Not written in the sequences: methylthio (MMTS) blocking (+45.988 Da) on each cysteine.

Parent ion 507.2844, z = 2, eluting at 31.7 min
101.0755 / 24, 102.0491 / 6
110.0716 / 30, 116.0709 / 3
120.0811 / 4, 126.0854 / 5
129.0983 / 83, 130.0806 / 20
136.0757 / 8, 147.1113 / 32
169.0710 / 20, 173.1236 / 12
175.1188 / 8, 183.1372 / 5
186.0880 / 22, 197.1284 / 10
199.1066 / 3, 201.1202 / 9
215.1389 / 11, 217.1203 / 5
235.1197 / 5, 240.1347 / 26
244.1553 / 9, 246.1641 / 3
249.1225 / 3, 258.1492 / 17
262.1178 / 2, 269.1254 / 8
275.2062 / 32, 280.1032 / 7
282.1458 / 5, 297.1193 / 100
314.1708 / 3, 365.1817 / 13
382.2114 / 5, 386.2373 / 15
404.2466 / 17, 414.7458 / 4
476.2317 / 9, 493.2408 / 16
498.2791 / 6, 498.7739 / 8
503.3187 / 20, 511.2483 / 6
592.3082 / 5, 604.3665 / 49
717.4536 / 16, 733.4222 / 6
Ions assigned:
ion	m/z
y1	147.1113
int GQ	186.0880
int LT-H2O	197.1284
int LT	215.1389
a3	269.1254
y2	275.2062
b3	297.1193
y3-H2O	386.2373
y3	404.2466
y7-NH3++	414.7458
b5-H2O	493.2408
p-H2O++	498.2791
p-NH3++	498.7739
y4	503.3187
b5	511.2483
b6-H2O	592.3082
y5	604.3665
y6	717.4536
Suggested sequence: (-17.03)-QGQLTVEKK, very high, 99%
Elemental formula: C44H76N12O15
Error: -1.0 ppm
Share of listed intensity explained: 51%
Cleavages seen: 6 of 8
Neutral mass: 1012.554 Da
Order taken from the database: Q1-Q3

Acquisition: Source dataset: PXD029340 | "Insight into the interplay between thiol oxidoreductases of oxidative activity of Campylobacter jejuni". The sample analysed here came from Campylobacter jejuni subsp. jejuni 81116. The study characterises the oxidative Dsb disulfide-bond system of Campylobacter jejuni, combining structural and biochemical work on two monomeric DsbA proteins. Comparative proteomics of periplasmic extracts compared wild-type cells with a double mutant lacking DsbA1 and C8J_1298, with three biological replicates each, to identify Dsb substrates. The protein sample was treated with trypsin for digestion. The instrument used was Q Exactive.